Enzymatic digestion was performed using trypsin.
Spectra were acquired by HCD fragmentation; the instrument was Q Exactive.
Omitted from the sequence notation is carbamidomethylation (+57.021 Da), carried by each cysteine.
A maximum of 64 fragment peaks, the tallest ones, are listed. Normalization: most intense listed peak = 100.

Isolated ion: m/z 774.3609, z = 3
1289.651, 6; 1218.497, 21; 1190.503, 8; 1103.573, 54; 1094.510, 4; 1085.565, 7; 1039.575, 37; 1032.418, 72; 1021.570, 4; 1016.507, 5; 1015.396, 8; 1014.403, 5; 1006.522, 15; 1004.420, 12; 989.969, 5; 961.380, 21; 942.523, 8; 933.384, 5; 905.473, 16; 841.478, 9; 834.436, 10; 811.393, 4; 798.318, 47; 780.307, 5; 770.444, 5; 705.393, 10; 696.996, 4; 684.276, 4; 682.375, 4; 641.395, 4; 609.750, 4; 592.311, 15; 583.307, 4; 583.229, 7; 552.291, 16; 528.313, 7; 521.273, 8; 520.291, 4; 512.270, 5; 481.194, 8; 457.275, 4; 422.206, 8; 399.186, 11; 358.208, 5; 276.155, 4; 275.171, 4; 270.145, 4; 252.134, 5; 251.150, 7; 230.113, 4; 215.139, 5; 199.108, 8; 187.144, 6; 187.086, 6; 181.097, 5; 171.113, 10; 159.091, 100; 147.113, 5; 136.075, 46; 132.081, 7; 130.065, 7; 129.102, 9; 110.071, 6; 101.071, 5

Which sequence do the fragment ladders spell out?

In neutral form, the 3+ precursor at m/z 774.3609 has a mass of 2320.061 Da.

Reading the y ions from the C-terminus, with water plus a proton (19.018) as the start:
y1 147.113: +128.095 = K
y ion 275.171: +128.058 = possibly Q, or A + G
y ion 422.206: +147.035 = M(+15.99)
y ion 521.273: +99.067 = V
y ion 592.311: +71.038 = A
y ion 705.393: +113.082 = L/I
y ion 834.436: +129.043 = E
y ion 905.473: +71.037 = A
y ion 1006.522: +101.049 = T
y ion 1103.573: +97.051 = P
y ion 1289.651: +186.078 = W
From the last y ion to the whole peptide (MH+): 1031.42 = residues left unassigned

The b-ion series, read from the N-terminus, with a start of 1.007 (one proton):
b2 251.150: +250.143 = possibly H + L/I
b ion 583.229: +332.079 = residues left unassigned
b ion 684.276: +101.047 = T
b ion 798.318: +114.042 = N
b ion 961.380: +163.062 = Y
b ion 1032.418: +71.038 = A
b ion 1218.497: +186.079 = W

That gives {250.143}{332.079}TNYAWPTAELAVM[+15.9949]{128.058}K; these steps do not settle the rest. L is written for L/I.

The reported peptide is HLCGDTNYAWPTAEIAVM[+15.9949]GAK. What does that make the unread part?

250.143 = HL (calculated 250.143)
332.079 = C[+57.0215]GD (calculated 332.079)
128.058 = GA (calculated 128.059)
Its calculated mass is 2320.062 Da, and the precursor gives 2320.061.

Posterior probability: 99%
Identified fragments:
110.071	immonium H
129.102	y1-18
136.075	immonium Y
147.113	y1
159.091	immonium W
171.113	int AV
181.097	int PT-18
199.108	int PT
251.150	b2
252.134	int PTA-18
270.145	int PTA
275.171	y3
358.208	y4-64
399.186	int PTAE
422.206	y4
457.275	y5-64
481.194	b8^2
512.270	int PTAEI
520.291	y11-64^2
521.273	y5
528.313	y6-64
552.291	y11^2
583.229	b5
583.307	int PTAEIA
592.311	y6
609.750	b10^2
641.395	y7-64
684.276	b6
705.393	y7
770.444	y8-64
780.307	b7-18
798.318	b7
834.436	y8
841.478	y9-64
905.473	y9
933.384	a8
942.523	y10-64
961.380	b8
1004.420	a9
1006.522	y10
1014.403	b9-18
1015.396	b9-17
1032.418	b9
1039.575	y11-64
1085.565	y11-18
1103.573	y11
1190.503	a10
1218.497	b10
1289.651	y12